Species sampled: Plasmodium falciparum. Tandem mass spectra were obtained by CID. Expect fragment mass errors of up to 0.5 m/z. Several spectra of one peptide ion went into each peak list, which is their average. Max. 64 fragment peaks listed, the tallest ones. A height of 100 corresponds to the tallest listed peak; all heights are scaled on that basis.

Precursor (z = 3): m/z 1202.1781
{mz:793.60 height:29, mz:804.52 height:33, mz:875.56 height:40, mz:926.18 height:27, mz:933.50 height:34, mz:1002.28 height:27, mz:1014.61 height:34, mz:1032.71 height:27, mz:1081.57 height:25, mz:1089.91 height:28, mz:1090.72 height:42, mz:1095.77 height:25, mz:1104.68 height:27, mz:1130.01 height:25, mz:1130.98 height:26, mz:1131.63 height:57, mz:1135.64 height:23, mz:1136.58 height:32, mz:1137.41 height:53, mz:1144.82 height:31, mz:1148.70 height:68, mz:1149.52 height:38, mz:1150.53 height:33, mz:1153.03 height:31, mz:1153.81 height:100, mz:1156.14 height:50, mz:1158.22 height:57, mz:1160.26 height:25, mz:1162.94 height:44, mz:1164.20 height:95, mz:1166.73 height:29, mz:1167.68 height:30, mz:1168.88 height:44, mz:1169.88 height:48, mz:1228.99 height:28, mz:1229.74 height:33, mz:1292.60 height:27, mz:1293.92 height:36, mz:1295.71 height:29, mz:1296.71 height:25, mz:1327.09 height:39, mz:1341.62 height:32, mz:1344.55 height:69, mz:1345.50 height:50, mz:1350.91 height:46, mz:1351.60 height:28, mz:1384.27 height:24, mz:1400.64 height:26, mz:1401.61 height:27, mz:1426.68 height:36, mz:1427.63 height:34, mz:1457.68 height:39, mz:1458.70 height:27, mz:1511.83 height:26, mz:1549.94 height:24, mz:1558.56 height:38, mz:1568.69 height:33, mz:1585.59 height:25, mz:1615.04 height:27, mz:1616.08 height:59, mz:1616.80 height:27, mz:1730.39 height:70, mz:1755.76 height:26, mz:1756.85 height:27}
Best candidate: NYVLSNDVNEFMDTLTYQIS(ph)DEEDENADIK [probable]
Mods: phosphorylation on S20
Molecular formula: C150H227N36O63PS
Assigned peaks:
y13²⁺	793.60
y7	804.52
y8	933.50
y17²⁺	1032.71
y18²⁺	1089.91
b19²⁺	1130.98
b10	1148.70
b10 M+1	1149.52
p-H3PO4³⁺	1169.88
y20²⁺	1228.99
y21²⁺	1293.92
b11	1295.71
b11 M+1	1296.71
y11	1344.55
y11 M+1	1345.50
y22²⁺	1350.91
b12	1426.68
b12 M+1	1427.63
y12	1457.68
y26²⁺	1558.56
y13	1585.59
y27²⁺	1615.04
b27²⁺	1616.08
b15	1755.76
b15 M+1	1756.85